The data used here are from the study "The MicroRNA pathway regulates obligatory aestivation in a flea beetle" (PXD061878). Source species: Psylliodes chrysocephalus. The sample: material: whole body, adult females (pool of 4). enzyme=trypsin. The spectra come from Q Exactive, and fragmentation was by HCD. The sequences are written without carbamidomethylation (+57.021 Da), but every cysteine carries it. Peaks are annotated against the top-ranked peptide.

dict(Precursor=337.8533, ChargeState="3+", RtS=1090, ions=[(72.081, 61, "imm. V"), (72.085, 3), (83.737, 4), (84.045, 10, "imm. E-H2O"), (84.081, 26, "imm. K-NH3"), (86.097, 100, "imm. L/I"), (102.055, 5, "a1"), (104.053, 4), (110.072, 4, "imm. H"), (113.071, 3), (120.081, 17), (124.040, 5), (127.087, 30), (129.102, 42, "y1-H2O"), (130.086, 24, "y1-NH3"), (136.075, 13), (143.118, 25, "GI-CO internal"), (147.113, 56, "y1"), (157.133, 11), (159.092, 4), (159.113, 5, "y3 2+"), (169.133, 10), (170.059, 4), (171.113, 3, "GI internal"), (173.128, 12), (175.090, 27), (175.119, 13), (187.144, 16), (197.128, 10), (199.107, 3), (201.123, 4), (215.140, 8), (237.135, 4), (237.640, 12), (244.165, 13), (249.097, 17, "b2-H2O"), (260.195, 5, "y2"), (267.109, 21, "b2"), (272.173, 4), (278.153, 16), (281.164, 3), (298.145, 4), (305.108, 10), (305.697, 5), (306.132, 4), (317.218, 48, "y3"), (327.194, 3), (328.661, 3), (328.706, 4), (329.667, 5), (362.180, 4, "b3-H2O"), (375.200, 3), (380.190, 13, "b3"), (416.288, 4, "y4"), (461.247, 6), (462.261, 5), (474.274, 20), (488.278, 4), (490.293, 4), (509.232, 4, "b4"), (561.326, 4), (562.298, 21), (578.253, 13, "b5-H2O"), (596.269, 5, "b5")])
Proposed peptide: EHLESVGIK - firm
Formula: C44H74N12O15 | Calculated mass: 1010.5397 Da | Error: -1.6 ppm | Share of listed intensity explained: 58% | Backbone bonds with an ion: 7 of 8 | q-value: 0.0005 | Order taken from the database: E1-H2